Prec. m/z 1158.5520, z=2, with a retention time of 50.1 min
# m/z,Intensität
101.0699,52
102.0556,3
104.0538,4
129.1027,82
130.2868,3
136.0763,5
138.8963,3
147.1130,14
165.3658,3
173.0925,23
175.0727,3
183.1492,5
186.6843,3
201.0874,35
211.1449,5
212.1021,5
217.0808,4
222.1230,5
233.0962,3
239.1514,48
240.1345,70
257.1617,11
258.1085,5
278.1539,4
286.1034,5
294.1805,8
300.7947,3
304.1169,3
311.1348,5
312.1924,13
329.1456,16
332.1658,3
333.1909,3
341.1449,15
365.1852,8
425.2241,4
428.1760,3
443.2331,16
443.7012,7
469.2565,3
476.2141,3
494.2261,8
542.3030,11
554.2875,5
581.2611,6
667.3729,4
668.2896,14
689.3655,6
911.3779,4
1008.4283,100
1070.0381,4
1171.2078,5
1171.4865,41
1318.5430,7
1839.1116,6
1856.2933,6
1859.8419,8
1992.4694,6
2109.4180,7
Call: AEQKPLTMVFYPNESSESMK, 0.99
Chemical formula: C101H158N24O34S2 | Calculated monoisotopic mass: 2315.0814 Da | Precursor error: +3.5 ppm | Source protein: Phosphate/phosphite/phosphonate ABC transporter, periplasmic binding protein (HMPREF9195_00024, A0AA87TFY4) | Protein positions: 41-60 | Precursor neutral mass: 2315.089 Da
Labelled peaks: 147.1130 is y1; 278.1539 is y2; 365.1852 is y3; 494.2261 is y4; 581.2611 is y5; 668.2896 is y6; 911.3779 is y8; 1008.4283 is y9; 1171.4865 is y10; 1318.5430 is y11; 1859.8419 is y16; 201.0874 is b2; 329.1456 is b3; 554.2875 is b5; 667.3729 is b6; 129.1027 is y1-H2O; 476.2141 is y4-H2O; 311.1348 is b3-H2O; 173.0925 is a2; 175.0727 is int. SS; 183.1492 is int. PL-CO; 211.1449 is int. PL; 212.1021 is int. PN; 217.0808 is int. ES; 233.0962 is int. TM; 257.1617 is int. QK; 258.1085 is int. EQ; 294.1805 is int. PLT-H2O; 312.1924 is int. PLT; 332.1658 is int. TMV; 341.1449 is int. PNE; 428.1760 is int. PNES; 443.2331 is int. PLTM; 542.3030 is int. PLTMV; 689.3655 is int. PLTMVF; 101.0699 is Imm-Q; 102.0556 is Imm-E; 104.0538 is Imm-M; 136.0763 is Imm-Y

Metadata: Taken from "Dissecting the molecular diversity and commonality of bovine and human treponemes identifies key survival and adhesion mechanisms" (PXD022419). Sample conditions: material: cell pellet. Enzyme: trypsin. The mass spectrometer used for acquisition was Q Exactive.